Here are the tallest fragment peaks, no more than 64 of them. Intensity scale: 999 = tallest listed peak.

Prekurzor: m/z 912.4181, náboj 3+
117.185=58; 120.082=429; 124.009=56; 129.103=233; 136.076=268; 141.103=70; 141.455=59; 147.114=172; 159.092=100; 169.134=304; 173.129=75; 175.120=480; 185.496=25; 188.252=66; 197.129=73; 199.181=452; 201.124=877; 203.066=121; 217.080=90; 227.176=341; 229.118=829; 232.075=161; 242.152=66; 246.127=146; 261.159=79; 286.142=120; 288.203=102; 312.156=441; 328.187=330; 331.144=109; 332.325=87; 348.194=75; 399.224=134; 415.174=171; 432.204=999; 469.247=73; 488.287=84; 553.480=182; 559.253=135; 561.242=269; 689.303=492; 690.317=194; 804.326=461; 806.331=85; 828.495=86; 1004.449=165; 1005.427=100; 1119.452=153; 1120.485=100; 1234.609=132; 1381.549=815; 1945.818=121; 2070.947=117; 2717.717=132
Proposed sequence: DLVAC(cam)IGISDNPVDFDSLDQEPC(cam)R (0.99)
Elemental formula: C114H179N31O43S2; Theoretical neutral mass: 2734.2214 Da; Explained intensity: 66%; Bond coverage: 12 of 23; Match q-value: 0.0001; Stretches of unproven order: D1-L2, I6-V13, D14-F15, S17-L18, P22-C23
Annotation: 175.120 y1; 432.204 y3; 561.242 y4; 689.303 y5; 804.326 y6; 1004.449 y8; 1119.452 y9; 1381.549 y11; 229.118 b2; 328.187 b3; 399.224 b4; 559.253 b5; 415.174 y3-17; 201.124 a2; 169.134 int. PV-28; 197.129 int. PV; 203.066 int. SD; 232.075 int. AC(cam); 312.156 int. PVD; 331.144 int. VAC(cam); 120.082 immonium F

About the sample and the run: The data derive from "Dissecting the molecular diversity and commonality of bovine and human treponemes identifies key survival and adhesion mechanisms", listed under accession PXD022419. Experimental condition: material: cell pellet. Enzyme used for proteolysis: trypsin. Recorded on Q Exactive.